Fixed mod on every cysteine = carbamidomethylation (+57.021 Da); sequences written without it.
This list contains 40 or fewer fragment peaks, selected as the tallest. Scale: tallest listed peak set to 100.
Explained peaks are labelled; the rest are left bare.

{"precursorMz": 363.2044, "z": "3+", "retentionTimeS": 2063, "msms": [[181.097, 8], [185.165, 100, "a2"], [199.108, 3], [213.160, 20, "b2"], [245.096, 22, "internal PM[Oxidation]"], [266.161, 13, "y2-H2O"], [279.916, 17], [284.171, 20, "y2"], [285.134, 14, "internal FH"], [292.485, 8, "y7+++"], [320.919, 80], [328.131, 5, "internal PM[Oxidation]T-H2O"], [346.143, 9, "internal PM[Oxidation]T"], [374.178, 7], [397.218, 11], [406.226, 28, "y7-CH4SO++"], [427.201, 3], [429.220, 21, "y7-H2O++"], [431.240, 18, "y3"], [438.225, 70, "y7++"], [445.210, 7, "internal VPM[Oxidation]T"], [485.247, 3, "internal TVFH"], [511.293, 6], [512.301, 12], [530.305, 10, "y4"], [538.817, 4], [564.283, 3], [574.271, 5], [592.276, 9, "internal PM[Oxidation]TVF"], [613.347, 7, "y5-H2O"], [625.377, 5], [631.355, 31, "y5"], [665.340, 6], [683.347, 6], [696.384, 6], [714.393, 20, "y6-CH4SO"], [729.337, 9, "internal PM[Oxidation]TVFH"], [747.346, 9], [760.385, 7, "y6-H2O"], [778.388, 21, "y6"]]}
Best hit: LVPM[Oxidation]TVFHK (near certain, 99%)
Modifications: oxidation on M4 | Organism: Homo sapiens | Precursor neutral mass: 1086.591 Da | Order not fixed by the main ion series: L1-V2, H8-K9

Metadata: Source organism: Homo sapiens. The sample: material: exosomes (extracellular vesicles) from AML blasts; clinical group: acute myeloid leukemia; method: LC-MS/MS, Q Exactive. Protein cleavage by trypsin. The data were collected using HCD fragmentation.